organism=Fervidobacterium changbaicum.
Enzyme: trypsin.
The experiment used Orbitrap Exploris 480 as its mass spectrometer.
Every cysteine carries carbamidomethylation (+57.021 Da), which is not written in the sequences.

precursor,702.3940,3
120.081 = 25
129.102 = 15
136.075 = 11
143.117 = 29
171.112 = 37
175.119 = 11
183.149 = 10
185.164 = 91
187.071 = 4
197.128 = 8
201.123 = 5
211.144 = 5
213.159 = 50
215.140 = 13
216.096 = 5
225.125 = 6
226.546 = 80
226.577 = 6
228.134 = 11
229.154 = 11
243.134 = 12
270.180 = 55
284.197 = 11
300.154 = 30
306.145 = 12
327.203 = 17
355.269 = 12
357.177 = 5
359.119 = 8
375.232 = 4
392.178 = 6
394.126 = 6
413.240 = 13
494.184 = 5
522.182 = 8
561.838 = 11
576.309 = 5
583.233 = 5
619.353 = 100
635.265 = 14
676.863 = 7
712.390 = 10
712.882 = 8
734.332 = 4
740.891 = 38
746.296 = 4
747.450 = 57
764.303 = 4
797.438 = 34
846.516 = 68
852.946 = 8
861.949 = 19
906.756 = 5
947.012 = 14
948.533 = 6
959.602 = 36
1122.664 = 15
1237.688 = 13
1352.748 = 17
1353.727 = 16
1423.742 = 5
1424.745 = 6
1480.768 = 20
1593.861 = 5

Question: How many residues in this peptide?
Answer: 19 amino acid residues.

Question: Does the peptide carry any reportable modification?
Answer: None.

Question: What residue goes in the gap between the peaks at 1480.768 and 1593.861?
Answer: A gap of 113.093 fits leucine or isoleucine (L/I), residue mass 113.084.

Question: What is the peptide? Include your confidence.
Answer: VLGLELGADDYIVKPFSIR 0.99

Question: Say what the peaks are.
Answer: y5 (619.353), a2 (185.164), y7 (846.516), y6 (747.450), b3 (270.180), b2 (213.159), y13 2+ (740.891), int(LG) (171.112), y8 (959.602), y14 2+ (797.438), int(GLE) (300.154), int(LG-CO) (143.117), immonium F (120.081), y13 (1480.768), y15 2+ (861.949), y9 (1122.664), y17 2+ (947.012), y10 (1237.688), int(LGLE) (413.240), int(LE-CO) (215.140), int(LE) (243.134), y9 2+ (561.838), y1 (175.119), int(LGL) (284.197), immonium Y (136.075), y12 2+ (712.390), y15-H2O 2+ (852.946), int(GADD) (359.119), y11 2+ (676.863), int(DYI) (392.178), y12 isotope (1424.745), int(DDY) (394.126), int(LE-H2O) (225.125), int(SI) (201.123), y12 (1423.742), y14 (1593.861), int(LGAD) (357.177), y3 (375.232), int(AD) (187.071)